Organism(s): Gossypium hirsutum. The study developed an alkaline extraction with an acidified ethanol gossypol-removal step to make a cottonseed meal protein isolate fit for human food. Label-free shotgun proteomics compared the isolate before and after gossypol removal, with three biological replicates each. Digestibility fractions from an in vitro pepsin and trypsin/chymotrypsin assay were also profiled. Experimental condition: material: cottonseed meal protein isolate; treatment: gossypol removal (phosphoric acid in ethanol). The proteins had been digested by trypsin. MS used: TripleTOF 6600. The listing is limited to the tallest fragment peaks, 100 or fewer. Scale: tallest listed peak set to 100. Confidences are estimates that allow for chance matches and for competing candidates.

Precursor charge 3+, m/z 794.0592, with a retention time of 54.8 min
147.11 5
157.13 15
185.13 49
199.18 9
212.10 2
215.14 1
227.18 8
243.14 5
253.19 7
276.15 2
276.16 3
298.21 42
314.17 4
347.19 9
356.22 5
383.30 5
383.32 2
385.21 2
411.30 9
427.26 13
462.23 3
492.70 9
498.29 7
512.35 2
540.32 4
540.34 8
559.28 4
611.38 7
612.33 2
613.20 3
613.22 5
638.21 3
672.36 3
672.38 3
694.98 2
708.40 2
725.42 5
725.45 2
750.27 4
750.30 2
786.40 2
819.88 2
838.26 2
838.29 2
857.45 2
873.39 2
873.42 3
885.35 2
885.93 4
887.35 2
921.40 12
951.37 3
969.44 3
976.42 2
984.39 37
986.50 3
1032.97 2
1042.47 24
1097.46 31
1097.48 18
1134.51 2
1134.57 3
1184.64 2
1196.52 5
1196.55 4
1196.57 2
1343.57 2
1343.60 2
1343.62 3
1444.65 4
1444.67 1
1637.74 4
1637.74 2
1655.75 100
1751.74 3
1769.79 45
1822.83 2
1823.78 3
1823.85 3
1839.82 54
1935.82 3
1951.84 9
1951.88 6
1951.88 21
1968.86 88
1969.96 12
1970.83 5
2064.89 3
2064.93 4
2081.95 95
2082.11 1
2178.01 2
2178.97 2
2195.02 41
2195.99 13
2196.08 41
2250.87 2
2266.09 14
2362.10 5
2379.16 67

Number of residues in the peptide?
21 residues in total.

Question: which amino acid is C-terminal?
The residue is lysine (K).

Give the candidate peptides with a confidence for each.
  IAILEANPNTFVLPHHC[Trioxidation]DAEK (prob. 0.90)

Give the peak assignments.
1655.75 [y14] | 185.13 [b2] | 1769.79 [y15] | 298.21 [b3] | 984.39 [y8] | 1097.46 [y9] | 157.13 [a2] | 427.26 [AILE internal] | 492.70 [y8++] | 411.30 [b4] | 347.19 [y3] | 540.34 [b5] | 611.38 [b6] | 1951.88 [y17-H2O] | 725.42 [b7] | 356.22 [ILE internal] | 147.11 [y1] | 383.30 [a4] | 613.22 [y5] | 314.17 [LEA internal] | 1196.55 [y10] | 1444.65 [y12] | 2064.93 [y18-H2O] | 750.27 [y6] | 1637.74 [y14-H2O] | 1823.78 [y16-NH3] | 462.23 [y4] | 1032.97 [y18-H2O++] | 1343.60 [y11] | 512.35 [a5] | 2178.01 [y19-H2O] | 1822.83 [y16-H2O] | 708.40 [b7-NH3] | 976.42 [y17-H2O++] | 819.88 [y14-NH3++] | 1184.64 [b11]

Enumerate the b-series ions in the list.
b2, b3, b4, b5, b6, b7 and b11.

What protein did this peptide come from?
Vicilin GC72-A (P09799), residues 222 to 242; number of other genes with the same peptide: 4.

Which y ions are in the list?
y1, y3, y4, y5, y6, y8, y9, y10, y11, y12, y14 and y15.